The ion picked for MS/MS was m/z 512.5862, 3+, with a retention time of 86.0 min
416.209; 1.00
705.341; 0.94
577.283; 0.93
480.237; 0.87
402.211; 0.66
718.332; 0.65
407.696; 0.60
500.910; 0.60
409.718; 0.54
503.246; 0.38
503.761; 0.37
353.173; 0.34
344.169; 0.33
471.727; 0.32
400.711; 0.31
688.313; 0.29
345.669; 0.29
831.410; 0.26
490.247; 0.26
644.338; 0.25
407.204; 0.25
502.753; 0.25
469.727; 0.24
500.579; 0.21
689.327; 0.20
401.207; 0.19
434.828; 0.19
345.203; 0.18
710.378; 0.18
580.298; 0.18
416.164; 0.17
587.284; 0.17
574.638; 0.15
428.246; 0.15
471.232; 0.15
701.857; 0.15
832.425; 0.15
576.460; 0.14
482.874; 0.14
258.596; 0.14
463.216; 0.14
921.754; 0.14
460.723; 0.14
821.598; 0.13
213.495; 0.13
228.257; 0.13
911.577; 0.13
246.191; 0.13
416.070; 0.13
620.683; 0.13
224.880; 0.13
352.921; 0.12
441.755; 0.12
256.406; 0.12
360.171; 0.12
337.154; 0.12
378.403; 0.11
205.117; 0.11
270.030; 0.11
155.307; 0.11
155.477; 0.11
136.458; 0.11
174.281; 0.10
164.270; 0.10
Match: DQRNGFIQSLKDD
Probability correct: 99%
Other possibilities: nothing close
Modifications: none
Molecular formula: C64H102N20O24
Calculated mass: 1534.7376 Da
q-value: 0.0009
Taxon: Staphylococcus aureus
Observed mass: 1534.737 Da
Residues the ladder does not order: D1-F6
Identified fragments:
m/z 490.247: y4
m/z 577.283: y5
m/z 705.341: y6
m/z 353.173: y6 2+
m/z 409.718: y7 2+
m/z 718.332: b6
m/z 831.410: b7
m/z 416.209: b7 2+
m/z 480.237: b8 2+
m/z 580.298: b10 2+
m/z 644.338: b11 2+
m/z 701.857: b12 2+
m/z 688.313: y6-NH3
m/z 344.169: y6-H2O 2+
m/z 400.711: y7-H2O 2+
m/z 401.207: y7-NH3 2+
m/z 502.753: y9-H2O 2+
m/z 503.246: y9-NH3 2+
m/z 407.204: b7-H2O 2+
m/z 407.696: b7-NH3 2+
m/z 471.232: b8-H2O 2+
m/z 471.727: b8-NH3 2+

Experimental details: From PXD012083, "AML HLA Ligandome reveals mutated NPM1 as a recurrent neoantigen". Species sampled: Homo sapiens. The sample: material: peripheral blood mononuclear cells; clinical group: acute myeloid leukemia; extract: HLA-bound peptides (immunoprecipitation). The spectra come from peptides that were not subjected to protease digestion. MS/MS fragmentation: CID.